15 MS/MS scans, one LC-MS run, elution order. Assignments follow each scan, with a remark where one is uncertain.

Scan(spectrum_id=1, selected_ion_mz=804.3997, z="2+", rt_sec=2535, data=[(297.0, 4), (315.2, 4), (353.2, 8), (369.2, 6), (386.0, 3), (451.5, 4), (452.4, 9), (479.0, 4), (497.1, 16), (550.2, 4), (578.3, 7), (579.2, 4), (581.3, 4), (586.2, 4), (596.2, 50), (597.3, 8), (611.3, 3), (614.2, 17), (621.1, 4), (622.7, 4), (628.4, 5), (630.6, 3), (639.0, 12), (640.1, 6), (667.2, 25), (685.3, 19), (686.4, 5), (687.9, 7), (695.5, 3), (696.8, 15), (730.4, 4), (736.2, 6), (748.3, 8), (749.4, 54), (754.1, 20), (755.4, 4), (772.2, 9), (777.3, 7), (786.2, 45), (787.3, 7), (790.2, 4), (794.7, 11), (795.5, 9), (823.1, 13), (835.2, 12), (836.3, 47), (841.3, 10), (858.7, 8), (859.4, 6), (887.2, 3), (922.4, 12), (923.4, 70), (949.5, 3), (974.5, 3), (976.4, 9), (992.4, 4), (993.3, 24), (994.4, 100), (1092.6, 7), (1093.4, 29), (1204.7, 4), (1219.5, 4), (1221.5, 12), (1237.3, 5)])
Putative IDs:
- EAGEQVASSPAEVAEK(+6) - 99%
Intensity explained: 62%
Bond coverage: 9 of 15
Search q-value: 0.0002
Annotation: y3 at 353.2 | b4-H2O at 369.2 | y4 at 452.4 | b5-H2O at 497.1 | y5 at 581.3 | a6 at 586.2 | b6-H2O at 596.2 | b6-H2O 13C at 597.3 | y12²⁺ at 611.3 | b6 at 614.2 | b7-H2O at 667.2 | b7 at 685.3 | b7 13C at 686.4 | y7 at 749.4 | b8 at 772.2 | y8 at 836.3 | b9-H2O at 841.3 | b9 at 859.4 | y9 at 923.4 | y10-H2O at 976.4 | y10 at 994.4 | y11 at 1093.4 | y12 at 1221.5

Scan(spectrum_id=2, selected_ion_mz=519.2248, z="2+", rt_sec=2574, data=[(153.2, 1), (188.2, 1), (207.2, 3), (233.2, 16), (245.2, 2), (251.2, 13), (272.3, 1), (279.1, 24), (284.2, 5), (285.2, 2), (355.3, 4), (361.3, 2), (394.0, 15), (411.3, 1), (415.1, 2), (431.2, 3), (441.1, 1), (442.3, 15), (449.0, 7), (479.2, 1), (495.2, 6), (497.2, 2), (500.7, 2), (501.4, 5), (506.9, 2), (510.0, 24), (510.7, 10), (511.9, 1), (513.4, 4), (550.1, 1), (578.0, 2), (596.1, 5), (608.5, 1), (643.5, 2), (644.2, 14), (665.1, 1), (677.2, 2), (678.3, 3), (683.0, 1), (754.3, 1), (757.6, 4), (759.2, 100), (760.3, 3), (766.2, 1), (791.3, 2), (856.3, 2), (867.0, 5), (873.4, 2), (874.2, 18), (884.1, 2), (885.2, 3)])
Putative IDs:
- YDDMASAMK(+6) - 99%
Intensity explained: 73%
Bond coverage: 8 of 8
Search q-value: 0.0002
Annotation: a2 at 251.2 | b2 at 279.1 | y2 at 284.2 | y3 at 355.3 | b3 at 394.0 | y4 at 442.3 | y5-H2O at 495.2 | p-H2O²⁺ at 510.0 | y5 at 513.4 | b5 at 596.1 | y6 at 644.2 | y7 at 759.2 | y7 13C at 760.3 | y8 at 874.2 | b8 at 885.2

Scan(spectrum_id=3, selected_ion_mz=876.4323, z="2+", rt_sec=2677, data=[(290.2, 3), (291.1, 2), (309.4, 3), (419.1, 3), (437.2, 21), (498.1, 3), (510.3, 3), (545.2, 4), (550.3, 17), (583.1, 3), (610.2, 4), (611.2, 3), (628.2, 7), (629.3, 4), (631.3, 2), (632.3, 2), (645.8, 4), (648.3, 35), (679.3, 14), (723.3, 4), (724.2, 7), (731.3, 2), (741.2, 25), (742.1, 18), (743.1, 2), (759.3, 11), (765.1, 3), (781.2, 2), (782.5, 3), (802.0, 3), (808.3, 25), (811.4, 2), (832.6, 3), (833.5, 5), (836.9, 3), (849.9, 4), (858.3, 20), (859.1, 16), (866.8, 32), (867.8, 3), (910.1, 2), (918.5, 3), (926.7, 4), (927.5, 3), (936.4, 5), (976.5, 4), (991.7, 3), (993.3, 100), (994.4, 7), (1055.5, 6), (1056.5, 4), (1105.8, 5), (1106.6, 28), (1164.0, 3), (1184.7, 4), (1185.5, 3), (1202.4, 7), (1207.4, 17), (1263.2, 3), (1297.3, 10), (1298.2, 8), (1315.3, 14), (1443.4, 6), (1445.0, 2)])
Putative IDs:
- LSDDNTIGQEEIQQR(+6) - 99%
Intensity explained: 60%
Bond coverage: 9 of 14
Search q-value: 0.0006
Annotation: y3-H2O at 419.1 | y3 at 437.2 | b5 at 545.2 | y4 at 550.3 | b6-H2O at 628.2 | y5 at 679.3 | a7 at 731.3 | b7-H2O at 741.2 | b7 at 759.3 | y6 at 808.3 | y7-H2O at 918.5 | y7 at 936.4 | y8-NH3 at 976.5 | y8 at 993.3 | y8 13C at 994.4 | b10-H2O at 1055.5 | b10-H2O 13C at 1056.5 | y9 at 1106.6 | b11 at 1202.4 | y10 at 1207.4 | b12-H2O at 1297.3 | b12-H2O 13C at 1298.2 | b12 at 1315.3 | b13 at 1443.4

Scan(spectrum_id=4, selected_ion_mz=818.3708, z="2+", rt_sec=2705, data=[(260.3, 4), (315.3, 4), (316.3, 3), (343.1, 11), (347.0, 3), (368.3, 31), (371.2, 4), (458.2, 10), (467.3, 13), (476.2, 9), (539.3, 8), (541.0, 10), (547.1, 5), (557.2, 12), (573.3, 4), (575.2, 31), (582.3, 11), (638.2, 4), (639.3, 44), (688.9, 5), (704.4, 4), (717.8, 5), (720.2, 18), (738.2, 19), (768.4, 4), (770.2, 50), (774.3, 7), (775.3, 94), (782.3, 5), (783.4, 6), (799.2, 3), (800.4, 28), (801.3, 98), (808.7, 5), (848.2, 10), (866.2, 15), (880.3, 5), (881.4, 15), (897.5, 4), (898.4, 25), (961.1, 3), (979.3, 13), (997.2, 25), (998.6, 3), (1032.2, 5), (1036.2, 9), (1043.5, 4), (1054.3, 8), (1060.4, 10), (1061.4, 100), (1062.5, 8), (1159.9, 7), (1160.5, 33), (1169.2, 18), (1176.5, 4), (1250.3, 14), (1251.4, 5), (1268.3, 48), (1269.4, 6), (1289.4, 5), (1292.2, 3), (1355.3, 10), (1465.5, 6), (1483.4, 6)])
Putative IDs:
- SGDSEVYQMGDVSQK(+6) - 99%
Intensity explained: 74%
Bond coverage: 13 of 14
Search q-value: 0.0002
Annotation: b4 at 347.0 | y3 at 368.3 | b5-H2O at 458.2 | y4 at 467.3 | b5 at 476.2 | a6 at 547.1 | b6-H2O at 557.2 | b6 at 575.2 | y5 at 582.3 | y6 at 639.3 | y12²⁺ at 688.9 | b7-H2O at 720.2 | b7 at 738.2 | y7 at 770.2 | y14²⁺ at 775.3 | b8-H2O at 848.2 | b8 at 866.2 | y8-H2O at 880.3 | y8-NH3 at 881.4 | y8 at 898.4 | b9-H2O at 979.3 | b9 at 997.2 | b10-H2O at 1036.2 | y9-H2O at 1043.5 | b10 at 1054.3 | y9 at 1061.4 | y9 13C at 1062.5 | y10 at 1160.5 | b11 at 1169.2 | b12-H2O at 1250.3 | b12 at 1268.3 | b12 13C at 1269.4 | y11 at 1289.4 | b13 at 1355.3 | b14-H2O at 1465.5 | b14 at 1483.4

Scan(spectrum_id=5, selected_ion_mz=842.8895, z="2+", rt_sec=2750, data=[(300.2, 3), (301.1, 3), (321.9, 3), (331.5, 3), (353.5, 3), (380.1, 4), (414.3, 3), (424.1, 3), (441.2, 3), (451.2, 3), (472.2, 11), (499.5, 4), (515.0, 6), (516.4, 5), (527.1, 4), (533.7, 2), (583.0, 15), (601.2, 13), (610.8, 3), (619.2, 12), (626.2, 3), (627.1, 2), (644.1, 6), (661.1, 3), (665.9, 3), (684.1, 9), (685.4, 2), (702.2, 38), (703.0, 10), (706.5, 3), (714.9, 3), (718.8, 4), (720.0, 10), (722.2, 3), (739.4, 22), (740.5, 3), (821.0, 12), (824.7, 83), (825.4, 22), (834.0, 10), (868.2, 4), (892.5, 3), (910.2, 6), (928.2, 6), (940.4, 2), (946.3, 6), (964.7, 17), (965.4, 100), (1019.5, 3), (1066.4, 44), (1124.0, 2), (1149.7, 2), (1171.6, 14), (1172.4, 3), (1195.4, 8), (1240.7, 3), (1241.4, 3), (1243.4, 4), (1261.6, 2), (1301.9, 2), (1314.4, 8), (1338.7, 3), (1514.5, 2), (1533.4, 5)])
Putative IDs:
- ETDGSETPEPFAAEAK(+6) - 90%
Intensity explained: 51%
Bond coverage: 6 of 15
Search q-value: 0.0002
Annotation: y4 at 424.1 | b5-H2O at 472.2 | y10²⁺ at 533.7 | b6-H2O at 601.2 | b6 at 619.2 | b7-H2O at 702.2 | b7 at 720.0 | y7-NH3 at 722.2 | y7 at 739.4 | y7 13C at 740.5 | p-H2O²⁺ at 834.0 | y8 at 868.2 | b9-H2O at 928.2 | b9 at 946.3 | y9 at 965.4 | y10 at 1066.4 | y11 at 1195.4 | b12-H2O at 1243.4 | b12 at 1261.6 | b13-H2O at 1314.4 | b15-H2O at 1514.5

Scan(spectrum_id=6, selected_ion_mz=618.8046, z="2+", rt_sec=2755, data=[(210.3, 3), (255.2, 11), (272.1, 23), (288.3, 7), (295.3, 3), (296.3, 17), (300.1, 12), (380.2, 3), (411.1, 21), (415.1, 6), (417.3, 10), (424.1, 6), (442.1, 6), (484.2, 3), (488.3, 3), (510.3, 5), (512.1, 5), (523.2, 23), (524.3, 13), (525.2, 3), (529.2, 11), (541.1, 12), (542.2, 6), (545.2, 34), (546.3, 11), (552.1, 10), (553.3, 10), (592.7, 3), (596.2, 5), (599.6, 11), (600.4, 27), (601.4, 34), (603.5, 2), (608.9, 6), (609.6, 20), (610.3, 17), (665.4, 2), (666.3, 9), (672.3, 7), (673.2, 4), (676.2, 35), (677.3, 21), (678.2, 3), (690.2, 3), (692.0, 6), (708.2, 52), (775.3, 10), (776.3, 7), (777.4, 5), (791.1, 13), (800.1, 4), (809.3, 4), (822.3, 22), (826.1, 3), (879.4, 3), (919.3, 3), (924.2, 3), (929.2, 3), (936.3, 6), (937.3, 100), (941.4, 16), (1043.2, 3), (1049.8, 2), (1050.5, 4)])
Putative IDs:
- WIDNPTVDDR(+6) - 99%
Intensity explained: 43%
Bond coverage: 7 of 9
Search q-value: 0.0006
Annotation: a2 at 272.1 | y2 at 296.3 | b2 at 300.1 | y3 at 411.1 | b3 at 415.1 | y4 at 510.3 | b4-NH3 at 512.1 | b4 at 529.2 | p-H2O²⁺ at 609.6 | y6-H2O at 690.2 | y6 at 708.2 | b7-NH3 at 809.3 | y7 at 822.3 | y8-H2O at 919.3 | y8 at 937.3 | b8 at 941.4 | y9 at 1050.5

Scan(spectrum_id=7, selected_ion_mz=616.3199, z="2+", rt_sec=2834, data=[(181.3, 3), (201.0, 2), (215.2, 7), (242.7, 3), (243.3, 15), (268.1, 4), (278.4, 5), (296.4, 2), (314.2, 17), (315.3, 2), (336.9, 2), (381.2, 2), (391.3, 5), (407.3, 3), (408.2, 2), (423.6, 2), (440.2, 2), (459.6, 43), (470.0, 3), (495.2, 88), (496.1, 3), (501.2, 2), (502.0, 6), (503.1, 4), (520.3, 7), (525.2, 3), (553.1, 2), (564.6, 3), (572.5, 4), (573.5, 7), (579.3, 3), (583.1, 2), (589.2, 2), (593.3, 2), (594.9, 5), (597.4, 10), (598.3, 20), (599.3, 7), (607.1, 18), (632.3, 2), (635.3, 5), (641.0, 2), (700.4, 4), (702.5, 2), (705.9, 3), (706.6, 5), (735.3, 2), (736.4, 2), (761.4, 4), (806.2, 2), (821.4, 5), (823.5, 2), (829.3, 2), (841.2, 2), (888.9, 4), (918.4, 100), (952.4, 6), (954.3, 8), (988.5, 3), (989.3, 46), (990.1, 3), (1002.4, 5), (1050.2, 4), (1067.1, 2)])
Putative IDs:
- LEAPDADELPR(+6) - 99%
Intensity explained: 70%
Bond coverage: 8 of 10
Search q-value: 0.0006
Annotation: y1 at 181.3 | a2 at 215.2 | b2 at 243.3 | b3 at 314.2 | y3 at 391.3 | y8²⁺ at 459.6 | y9²⁺ at 495.2 | y4 at 520.3 | b6-H2O at 579.3 | b6 at 597.4 | p-H2O²⁺ at 607.1 | y5 at 635.3 | y7 at 821.4 | b8 at 841.2 | y8 at 918.4 | b9 at 954.3 | y9 at 989.3

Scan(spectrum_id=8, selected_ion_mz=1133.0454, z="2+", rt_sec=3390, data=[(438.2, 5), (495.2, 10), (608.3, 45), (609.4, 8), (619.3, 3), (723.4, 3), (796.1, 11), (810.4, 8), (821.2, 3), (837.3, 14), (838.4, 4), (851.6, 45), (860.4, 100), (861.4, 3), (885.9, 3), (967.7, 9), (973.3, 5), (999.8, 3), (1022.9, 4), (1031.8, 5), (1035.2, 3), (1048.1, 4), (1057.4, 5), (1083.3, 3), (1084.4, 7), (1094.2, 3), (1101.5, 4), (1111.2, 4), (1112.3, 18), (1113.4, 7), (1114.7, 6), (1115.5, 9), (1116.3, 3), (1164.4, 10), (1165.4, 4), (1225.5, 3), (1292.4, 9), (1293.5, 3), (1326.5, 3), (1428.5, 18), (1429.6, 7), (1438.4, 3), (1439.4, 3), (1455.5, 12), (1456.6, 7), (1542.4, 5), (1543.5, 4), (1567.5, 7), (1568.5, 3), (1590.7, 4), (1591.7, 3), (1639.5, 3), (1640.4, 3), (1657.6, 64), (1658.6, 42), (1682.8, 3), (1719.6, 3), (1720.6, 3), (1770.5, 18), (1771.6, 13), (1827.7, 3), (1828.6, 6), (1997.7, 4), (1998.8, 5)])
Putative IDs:
- AMEVDER(+6)PTEQYSDIGGLDK(+6) - 99%
Intensity explained: 83%
Bond coverage: 14 of 19
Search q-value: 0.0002
Annotation: y4 at 438.2 | y5 at 495.2 | y6 at 608.3 | y6 13C at 609.4 | y7 at 723.4 | y14²⁺ at 796.1 | y8 at 810.4 | b7 at 837.3 | b7 13C at 838.4 | y15-H2O²⁺ at 851.6 | y15²⁺ at 860.4 | y17²⁺ at 967.7 | y9 at 973.3 | y18²⁺ at 1031.8 | b9 at 1035.2 | y10-H2O at 1083.3 | y10-NH3 at 1084.4 | y10 at 1101.5 | b10 at 1164.4 | b10 13C at 1165.4 | b11 at 1292.4 | b11 13C at 1293.5 | y13 at 1428.5 | y13 13C at 1429.6 | b12-NH3 at 1438.4 | b12 at 1455.5 | b12 13C at 1456.6 | b13 at 1542.4 | b13 13C at 1543.5 | y14 at 1590.7 | y14 13C at 1591.7 | b14-H2O at 1639.5 | b14 at 1657.6 | b14 13C at 1658.6 | y15 at 1719.6 | y15 13C at 1720.6 | b15 at 1770.5 | b15 13C at 1771.6 | b16 at 1827.7 | b18 at 1997.7 | b18 13C at 1998.8

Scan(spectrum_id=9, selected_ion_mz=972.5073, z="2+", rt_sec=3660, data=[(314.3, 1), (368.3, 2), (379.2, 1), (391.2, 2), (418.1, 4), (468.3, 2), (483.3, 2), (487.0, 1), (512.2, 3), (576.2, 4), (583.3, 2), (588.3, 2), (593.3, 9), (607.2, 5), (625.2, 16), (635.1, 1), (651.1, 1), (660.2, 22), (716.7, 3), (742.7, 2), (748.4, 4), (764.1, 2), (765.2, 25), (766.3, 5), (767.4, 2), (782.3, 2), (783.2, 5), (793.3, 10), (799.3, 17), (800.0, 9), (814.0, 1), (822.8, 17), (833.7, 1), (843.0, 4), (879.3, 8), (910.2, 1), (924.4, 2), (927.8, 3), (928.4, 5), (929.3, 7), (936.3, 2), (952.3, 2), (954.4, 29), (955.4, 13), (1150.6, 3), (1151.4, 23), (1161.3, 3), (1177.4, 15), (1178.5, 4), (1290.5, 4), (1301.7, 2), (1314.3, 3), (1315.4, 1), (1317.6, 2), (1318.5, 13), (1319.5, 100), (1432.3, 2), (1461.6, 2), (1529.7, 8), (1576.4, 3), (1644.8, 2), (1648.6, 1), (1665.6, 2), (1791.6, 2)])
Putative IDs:
- SVIDPIPAPVGDSNVDSGAK(+6) - 99%
Intensity explained: 51%
Bond coverage: 7 of 19
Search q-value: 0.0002
Annotation: b5 at 512.2 | y12²⁺ at 576.2 | b6-H2O at 607.2 | b6 at 625.2 | y14²⁺ at 660.2 | y15²⁺ at 716.7 | y8 at 783.2 | b8 at 793.3 | y17²⁺ at 822.8 | y18²⁺ at 879.3 | y12 at 1151.4 | b12 at 1161.3 | y14-H2O at 1301.7 | y14 at 1319.5 | y16 at 1529.7 | y17 at 1644.8

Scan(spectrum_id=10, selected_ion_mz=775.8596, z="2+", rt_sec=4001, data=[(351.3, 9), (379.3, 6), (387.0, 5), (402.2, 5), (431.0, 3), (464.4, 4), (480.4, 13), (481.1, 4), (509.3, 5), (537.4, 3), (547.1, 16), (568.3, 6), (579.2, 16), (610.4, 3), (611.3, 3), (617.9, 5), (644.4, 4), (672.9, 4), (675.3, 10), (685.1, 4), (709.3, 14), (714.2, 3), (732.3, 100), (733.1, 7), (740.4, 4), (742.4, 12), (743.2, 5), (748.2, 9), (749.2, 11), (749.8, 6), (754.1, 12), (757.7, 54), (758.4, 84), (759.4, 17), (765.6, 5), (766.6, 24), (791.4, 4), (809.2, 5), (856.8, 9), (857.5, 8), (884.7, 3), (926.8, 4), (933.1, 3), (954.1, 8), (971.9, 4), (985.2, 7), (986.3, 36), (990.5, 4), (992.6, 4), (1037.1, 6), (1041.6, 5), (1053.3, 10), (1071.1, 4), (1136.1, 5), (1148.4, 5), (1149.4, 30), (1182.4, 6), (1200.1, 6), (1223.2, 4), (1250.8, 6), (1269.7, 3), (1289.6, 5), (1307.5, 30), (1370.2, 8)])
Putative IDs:
- DQGTYEDYVEGLR(+6) - 99%
Intensity explained: 35%
Bond coverage: 9 of 12
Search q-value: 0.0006
Annotation: y3 at 351.3 | b4 at 402.2 | y4 at 480.4 | b5-H2O at 547.1 | y5 at 579.2 | y12-H2O²⁺ at 709.3 | y6 at 742.4 | p-H2O²⁺ at 766.6 | b7 at 809.2 | y7 at 857.5 | y8 at 986.3 | b9-H2O at 1053.3 | b9 at 1071.1 | y9 at 1149.4 | b10-H2O at 1182.4 | y11-H2O at 1289.6 | y11 at 1307.5 | b12 at 1370.2

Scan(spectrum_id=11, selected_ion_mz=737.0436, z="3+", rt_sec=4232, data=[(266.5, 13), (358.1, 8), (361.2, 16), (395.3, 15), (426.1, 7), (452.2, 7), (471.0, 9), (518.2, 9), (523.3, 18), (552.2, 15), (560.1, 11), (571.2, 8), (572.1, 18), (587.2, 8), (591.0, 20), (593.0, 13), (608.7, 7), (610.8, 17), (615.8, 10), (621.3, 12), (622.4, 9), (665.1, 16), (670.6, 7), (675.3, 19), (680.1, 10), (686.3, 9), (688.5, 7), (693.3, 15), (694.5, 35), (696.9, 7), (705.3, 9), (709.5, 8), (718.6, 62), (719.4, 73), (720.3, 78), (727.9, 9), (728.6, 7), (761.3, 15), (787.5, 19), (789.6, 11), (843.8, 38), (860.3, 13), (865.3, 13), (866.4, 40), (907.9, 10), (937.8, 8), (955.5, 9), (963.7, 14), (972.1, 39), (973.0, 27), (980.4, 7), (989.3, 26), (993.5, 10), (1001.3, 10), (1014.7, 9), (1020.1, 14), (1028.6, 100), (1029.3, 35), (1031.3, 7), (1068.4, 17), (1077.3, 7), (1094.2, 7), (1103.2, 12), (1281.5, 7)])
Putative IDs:
- APQETYADIGGLDNQIQEIK(+6) - 90%
Intensity explained: 26%
Bond coverage: 10 of 19
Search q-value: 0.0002
Annotation: y3 at 395.3 | b4 at 426.1 | y4 at 523.3 | b11²⁺ at 552.2 | b12²⁺ at 608.7 | y11²⁺ at 610.8 | b7 at 761.3 | b15²⁺ at 787.5 | b16²⁺ at 843.8 | b17²⁺ at 907.9 | b18-H2O²⁺ at 963.7 | b18²⁺ at 972.1 | b9 at 989.3 | y8 at 993.5 | b19-H2O²⁺ at 1020.1 | b19²⁺ at 1029.3

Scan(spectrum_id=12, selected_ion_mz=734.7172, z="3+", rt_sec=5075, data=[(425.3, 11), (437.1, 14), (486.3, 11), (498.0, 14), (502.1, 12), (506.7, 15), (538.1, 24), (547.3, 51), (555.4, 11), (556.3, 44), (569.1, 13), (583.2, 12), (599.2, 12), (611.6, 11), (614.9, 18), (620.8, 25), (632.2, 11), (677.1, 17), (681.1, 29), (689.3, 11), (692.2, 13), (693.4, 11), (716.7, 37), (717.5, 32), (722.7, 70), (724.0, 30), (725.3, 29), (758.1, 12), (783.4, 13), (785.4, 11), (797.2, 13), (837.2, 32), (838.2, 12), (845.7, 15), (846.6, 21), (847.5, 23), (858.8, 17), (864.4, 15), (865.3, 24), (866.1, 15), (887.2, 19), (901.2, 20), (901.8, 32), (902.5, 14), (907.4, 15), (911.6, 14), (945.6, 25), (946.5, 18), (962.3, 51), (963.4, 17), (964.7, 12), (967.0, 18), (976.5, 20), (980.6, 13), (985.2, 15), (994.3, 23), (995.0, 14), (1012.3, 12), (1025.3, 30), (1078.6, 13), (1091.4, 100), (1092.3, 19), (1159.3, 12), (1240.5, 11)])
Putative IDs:
- QILVGDIGDTVEDPYTSFVK(+6) - 90%
Intensity explained: 34%
Bond coverage: 8 of 19
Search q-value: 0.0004
Annotation: y4 at 486.3 | b10²⁺ at 506.7 | b11-H2O²⁺ at 547.3 | b11²⁺ at 556.3 | b12²⁺ at 620.8 | y15²⁺ at 846.6 | y7 at 847.5 | b16²⁺ at 858.8 | b17²⁺ at 902.5 | y8 at 962.3 | y8 13C at 963.4 | b10 at 1012.3 | b19²⁺ at 1025.3 | y9 at 1091.4 | y9 13C at 1092.3 | b12 at 1240.5

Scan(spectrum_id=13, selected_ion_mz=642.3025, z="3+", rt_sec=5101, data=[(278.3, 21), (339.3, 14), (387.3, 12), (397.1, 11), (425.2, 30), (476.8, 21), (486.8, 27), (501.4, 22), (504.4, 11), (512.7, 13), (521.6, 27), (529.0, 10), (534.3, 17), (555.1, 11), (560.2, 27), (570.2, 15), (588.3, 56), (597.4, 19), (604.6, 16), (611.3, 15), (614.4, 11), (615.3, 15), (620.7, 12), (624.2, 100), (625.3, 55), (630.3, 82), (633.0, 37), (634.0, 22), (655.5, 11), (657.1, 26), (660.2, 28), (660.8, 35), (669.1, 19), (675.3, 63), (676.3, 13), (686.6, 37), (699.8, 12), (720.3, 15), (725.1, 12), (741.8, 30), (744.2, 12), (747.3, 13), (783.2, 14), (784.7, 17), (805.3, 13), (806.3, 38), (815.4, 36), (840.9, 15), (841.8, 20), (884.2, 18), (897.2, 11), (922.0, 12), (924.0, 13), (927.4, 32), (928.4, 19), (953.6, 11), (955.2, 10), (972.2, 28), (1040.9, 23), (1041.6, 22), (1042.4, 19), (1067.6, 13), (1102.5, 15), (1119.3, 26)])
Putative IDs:
- EVQGNESDLFMSYFPR(+6) - 99%
Intensity explained: 31%
Bond coverage: 9 of 15
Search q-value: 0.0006
Annotation: y2 at 278.3 | b4-NH3 at 397.1 | y3 at 425.2 | b9²⁺ at 486.8 | b10²⁺ at 560.2 | y4-H2O at 570.2 | y4 at 588.3 | b6 at 657.1 | b12²⁺ at 669.1 | y5 at 675.3 | y5 13C at 676.3 | b7 at 744.2 | y13²⁺ at 784.7 | y6 at 806.3 | b14-H2O²⁺ at 815.4 | b9 at 972.2 | b10 at 1119.3

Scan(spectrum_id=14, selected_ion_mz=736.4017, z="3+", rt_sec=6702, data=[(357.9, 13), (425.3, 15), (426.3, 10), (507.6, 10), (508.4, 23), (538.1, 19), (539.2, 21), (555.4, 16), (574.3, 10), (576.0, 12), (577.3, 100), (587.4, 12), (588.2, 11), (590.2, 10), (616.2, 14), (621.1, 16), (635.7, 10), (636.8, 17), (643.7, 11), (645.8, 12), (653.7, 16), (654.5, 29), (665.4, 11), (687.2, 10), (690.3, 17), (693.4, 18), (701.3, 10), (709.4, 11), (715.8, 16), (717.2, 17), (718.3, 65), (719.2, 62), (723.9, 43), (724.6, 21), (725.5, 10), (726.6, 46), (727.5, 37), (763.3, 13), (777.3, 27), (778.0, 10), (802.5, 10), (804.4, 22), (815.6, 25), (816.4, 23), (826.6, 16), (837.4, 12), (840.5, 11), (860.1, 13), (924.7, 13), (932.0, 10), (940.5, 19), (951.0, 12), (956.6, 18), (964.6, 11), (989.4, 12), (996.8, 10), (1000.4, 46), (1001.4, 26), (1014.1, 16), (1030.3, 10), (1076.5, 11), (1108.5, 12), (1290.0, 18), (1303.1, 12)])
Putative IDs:
- DVLNLVYLC(cam)EALNLPEVAR(+6) - 85%
- another sequence or form - 15%
Intensity explained: 22%
Bond coverage: 8 of 18
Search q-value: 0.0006
Annotation: b4-NH3 at 425.3 | b5 at 555.4 | y5 at 577.3 | b11²⁺ at 645.8 | b6 at 654.5 | y6 at 690.3 | y13²⁺ at 777.3 | y7 at 804.4 | y16²⁺ at 940.5 | b18²⁺ at 1014.1

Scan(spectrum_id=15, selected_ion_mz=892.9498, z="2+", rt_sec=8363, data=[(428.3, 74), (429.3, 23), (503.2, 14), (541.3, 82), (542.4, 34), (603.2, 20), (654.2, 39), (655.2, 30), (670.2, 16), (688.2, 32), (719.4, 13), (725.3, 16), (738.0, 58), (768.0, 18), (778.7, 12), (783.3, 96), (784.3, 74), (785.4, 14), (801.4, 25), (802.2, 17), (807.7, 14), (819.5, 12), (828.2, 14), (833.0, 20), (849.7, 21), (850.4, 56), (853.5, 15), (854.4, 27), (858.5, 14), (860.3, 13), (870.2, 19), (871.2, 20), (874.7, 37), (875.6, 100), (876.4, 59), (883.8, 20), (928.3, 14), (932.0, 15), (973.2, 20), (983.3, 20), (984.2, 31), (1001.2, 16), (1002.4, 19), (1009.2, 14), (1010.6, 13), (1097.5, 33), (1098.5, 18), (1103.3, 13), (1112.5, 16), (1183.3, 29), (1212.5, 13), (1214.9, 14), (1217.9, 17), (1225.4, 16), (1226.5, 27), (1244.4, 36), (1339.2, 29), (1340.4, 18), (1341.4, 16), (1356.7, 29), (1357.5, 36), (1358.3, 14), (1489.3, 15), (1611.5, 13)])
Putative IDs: unassigned

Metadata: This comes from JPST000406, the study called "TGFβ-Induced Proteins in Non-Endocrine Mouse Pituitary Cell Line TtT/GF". The sample originates from Mus musculus. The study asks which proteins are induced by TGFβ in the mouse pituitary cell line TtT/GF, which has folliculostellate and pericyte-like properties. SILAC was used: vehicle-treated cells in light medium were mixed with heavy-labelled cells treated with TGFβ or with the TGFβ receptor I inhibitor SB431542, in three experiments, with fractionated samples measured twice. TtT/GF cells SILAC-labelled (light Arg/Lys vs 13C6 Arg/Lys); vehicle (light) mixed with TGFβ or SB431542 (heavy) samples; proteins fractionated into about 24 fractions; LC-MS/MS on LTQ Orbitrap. Recorded for this sample: strain: TtT/GF; material: cultured cells; silac mix: vehicle (light) and SB431542 TGFβ receptor I inhibitor (heavy); fraction: fraction 1. The protein sample was treated with trypsin for digestion. Which instrument? LTQ Orbitrap. MS2 resolution: low (0.5 m/z tolerance).